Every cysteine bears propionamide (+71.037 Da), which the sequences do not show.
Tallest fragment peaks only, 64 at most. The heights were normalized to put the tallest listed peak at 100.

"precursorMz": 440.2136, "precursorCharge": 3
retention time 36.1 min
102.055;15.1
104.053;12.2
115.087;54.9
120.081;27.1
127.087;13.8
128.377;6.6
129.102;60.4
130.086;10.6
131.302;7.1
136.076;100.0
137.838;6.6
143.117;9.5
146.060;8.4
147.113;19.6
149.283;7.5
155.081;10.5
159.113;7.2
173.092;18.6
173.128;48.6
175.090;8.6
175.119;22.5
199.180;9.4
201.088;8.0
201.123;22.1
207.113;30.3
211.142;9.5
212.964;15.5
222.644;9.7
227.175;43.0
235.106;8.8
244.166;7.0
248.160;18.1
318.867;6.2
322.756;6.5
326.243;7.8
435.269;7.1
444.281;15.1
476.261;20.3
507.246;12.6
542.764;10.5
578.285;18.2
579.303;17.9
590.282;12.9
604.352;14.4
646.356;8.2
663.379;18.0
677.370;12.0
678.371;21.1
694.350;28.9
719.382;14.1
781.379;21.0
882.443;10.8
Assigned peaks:
- y1 +R, 175.119
- y4 +GPF, 476.261
- y5 +K, 604.352
- y6 +D, 719.382
- y7 +Y, 882.443
- y8++ +M, 507.246
- y9++ +A, 542.764
- y10++ +A, 578.285
- b2 +YA, 235.106
- a2, 207.113
- imm. M, 104.053
- imm. F, 120.081
- imm. Y, 136.076
Possible identities: {"YAAMYDKGPFR": "confident"}
PTMs: none
Chemical formula: C61H87N15O16S
Theoretical neutral mass: 1317.6176 Da
Error: +1.0 ppm
Intensity explained: 32%
Backbone bonds with an ion: 8 of 10
Protein match: NAD(P)H dehydrogenase [quinone] 1 (NQO1, A0AAA9TJ11)
Observed mass: 1317.619 Da
Order not shown by the fragments: G8-F10

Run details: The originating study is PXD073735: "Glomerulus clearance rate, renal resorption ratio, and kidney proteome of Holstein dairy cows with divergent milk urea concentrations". Sample from Bos taurus. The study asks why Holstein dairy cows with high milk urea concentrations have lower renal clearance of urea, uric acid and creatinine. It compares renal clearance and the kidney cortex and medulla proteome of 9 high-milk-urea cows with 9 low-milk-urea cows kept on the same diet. Sample details: strain: German Holstein; material: kidney cortex and medulla; medium: total mixed ration, 15% crude protein. Enzymatic digestion was performed using trypsin. Acquisition instrument: Q Exactive HF.